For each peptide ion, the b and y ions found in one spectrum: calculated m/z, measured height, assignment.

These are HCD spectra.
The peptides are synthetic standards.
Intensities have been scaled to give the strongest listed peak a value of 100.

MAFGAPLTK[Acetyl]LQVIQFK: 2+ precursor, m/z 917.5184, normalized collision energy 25
(147.113 2) (y1)
(203.085 4) (b2)
(294.181 7) (y2)
(350.153 4) (b3)
(407.175 7) (b4)
(422.240 10) (y3)
(478.212 23) (b5)
(535.324 8) (y4)
(634.392 6) (y5)
(678.916 71) (y11++)
(688.349 4) (b7)
(714.435 7) (y12++)
(742.945 3) (y13++)
(762.451 8) (y6)
(789.396 2) (b8)
(816.480 19) (y14++)
(851.998 1) (y15++)
(875.535 9) (y7)
(959.502 2) (b9)
(1045.641 8) (y8)
(1072.586 3) (b10)
(1146.688 13) (y9)
(1200.645 2) (b11)
(1259.772 4) (y10)
(1299.713 3) (b12)
(1356.825 100) (y11)
(1412.797 3) (b13)
(1427.862 4) (y12)
(1484.884 8) (y13)

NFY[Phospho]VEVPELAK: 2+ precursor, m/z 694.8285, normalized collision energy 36
(147.113 11) (y1)
(218.150 13) (y2)
(262.119 20) (b2)
(331.234 18) (y3)
(460.277 4) (y4)
(505.148 16) (b3)
(557.329 100) (y5)
(604.217 4) (b4)
(656.398 19) (y6)
(733.259 3) (b5)
(785.440 15) (y7)
(832.328 1) (b6)
(884.509 18) (y8)
(1127.538 10) (y9)

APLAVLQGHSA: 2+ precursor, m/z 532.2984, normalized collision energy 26
(169.097 43) (b2)
(177.087 5) (y2)
(282.181 42) (b3)
(314.146 7) (y3)
(353.218 42) (b4)
(356.193 1) (y7++)
(371.167 19) (y4)
(444.259 10) (b9++)
(448.253 5) (y9++)
(452.287 29) (b5)
(487.775 20) (b10++)
(496.780 100) (y10++)
(499.226 27) (y5)
(565.371 12) (b6)
(612.310 70) (y6)
(711.378 59) (y7)
(750.451 2) (b8)
(782.416 75) (y8)
(887.510 3) (b9)
(895.500 53) (y9)
(992.552 3) (y10)

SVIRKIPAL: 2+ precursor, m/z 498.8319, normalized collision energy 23
(300.192 88) (y3)
(397.766 12) (b7++)
(433.285 75) (b8++)
(697.472 100) (y6)

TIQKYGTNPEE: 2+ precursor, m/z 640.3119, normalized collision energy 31
(148.060 16) (y1)
(215.139 40) (b2)
(277.103 4) (y2)
(343.198 14) (b3)
(374.156 100) (y3)
(453.738 6) (b8++)
(471.293 3) (b4)
(488.199 8) (y4)
(502.264 5) (b9++)
(533.246 4) (y9++)
(566.785 2) (b10++)
(589.788 2) (y10++)
(634.356 11) (b5)
(646.268 3) (y6)
(691.377 6) (b6)
(792.425 5) (b7)
(809.331 9) (y7)
(906.468 40) (b8)
(937.426 21) (y8)
(1065.485 37) (y9)
(1132.563 2) (b10)